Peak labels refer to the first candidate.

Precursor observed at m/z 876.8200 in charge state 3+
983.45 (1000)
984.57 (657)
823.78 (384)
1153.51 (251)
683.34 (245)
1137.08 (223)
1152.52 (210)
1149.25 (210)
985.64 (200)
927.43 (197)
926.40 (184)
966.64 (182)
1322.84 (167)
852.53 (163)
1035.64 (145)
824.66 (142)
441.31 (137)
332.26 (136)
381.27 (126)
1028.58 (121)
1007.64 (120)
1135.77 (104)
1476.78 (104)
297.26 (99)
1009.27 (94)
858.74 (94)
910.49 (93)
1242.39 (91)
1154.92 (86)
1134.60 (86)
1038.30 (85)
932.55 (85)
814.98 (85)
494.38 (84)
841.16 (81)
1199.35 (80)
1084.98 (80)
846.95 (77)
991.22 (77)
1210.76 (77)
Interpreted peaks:
332.26	y3
441.31	b3
683.34	b5
823.78	y15++
983.45	b8
984.57	b8 13C
1038.30	y19++
1084.98	b19++
1134.60	y10-H2O
1149.25	b20++
1152.52	y10
1322.84	y12
1476.78	b13
Suggested sequence: [Carbamidomethyl]-NLRLEGQDPLLGLPPRVEIEANK (0.35)
Precursor neutral mass: 2627.438 Da

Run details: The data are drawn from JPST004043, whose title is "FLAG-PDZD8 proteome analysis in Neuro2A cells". The specimen is from Mus musculus. Conditions of this sample: strain: Neuro2A; material: anti-FLAG immunoprecipitate from whole cell extract; extract: anti-FLAG affinity purification, SDS-PAGE. Digestion protease: trypsin. MS instrument: LTQ Orbitrap. Fragments were measured at unit resolution, so match them within 0.5 m/z.